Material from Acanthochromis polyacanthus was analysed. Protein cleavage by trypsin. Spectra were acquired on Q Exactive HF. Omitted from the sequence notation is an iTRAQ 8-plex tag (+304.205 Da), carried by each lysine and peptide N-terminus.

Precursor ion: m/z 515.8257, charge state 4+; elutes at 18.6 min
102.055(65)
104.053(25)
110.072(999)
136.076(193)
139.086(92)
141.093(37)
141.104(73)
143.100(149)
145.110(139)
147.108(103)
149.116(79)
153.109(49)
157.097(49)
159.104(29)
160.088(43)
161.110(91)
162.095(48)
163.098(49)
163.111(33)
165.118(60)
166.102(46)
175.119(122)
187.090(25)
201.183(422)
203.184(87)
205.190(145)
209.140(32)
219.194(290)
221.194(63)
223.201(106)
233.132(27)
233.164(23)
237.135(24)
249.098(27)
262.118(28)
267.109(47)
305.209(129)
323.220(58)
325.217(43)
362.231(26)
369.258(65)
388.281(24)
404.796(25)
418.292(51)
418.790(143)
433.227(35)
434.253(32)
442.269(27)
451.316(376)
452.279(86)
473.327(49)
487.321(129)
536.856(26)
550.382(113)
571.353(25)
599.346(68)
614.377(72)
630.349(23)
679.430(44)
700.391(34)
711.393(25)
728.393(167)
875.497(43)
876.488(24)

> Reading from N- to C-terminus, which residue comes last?
K = lysine.

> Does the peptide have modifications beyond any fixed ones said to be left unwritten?
No, none to report.

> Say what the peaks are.
110.072 is immonium H, 451.316 is y1, 136.076 is immonium Y, 418.790 is b2^2+, 487.321 is b3^2+, 305.209 is whole tag, 614.377 is y2, 369.258 is b1^2+, 325.217 is b3^3+, 875.497 is y4, 536.856 is b4^2+, 711.393 is y3-17

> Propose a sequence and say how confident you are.
1. KVHVIFNYK	almost certain

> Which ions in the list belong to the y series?
y1, y2 and y4.

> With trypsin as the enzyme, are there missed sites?
Cleavage did not occur after K1; the total is 1.